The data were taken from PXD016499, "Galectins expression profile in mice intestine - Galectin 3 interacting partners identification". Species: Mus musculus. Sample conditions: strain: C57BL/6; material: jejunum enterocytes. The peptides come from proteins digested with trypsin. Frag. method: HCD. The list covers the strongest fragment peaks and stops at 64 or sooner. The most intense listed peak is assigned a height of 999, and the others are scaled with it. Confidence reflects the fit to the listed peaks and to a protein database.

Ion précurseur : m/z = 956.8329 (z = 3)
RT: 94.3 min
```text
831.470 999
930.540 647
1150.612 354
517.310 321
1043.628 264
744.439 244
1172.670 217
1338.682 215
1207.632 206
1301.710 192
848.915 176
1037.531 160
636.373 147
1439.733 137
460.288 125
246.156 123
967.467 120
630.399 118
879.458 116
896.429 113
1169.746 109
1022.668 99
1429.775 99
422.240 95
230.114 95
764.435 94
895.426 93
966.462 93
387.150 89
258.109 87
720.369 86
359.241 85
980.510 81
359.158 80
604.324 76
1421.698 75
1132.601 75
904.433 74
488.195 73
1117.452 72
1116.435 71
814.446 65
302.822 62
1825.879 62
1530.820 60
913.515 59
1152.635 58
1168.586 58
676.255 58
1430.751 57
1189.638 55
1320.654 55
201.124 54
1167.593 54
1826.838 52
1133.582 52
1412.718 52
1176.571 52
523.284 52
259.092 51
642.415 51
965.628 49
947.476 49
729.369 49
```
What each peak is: none
Sequence: no reliable match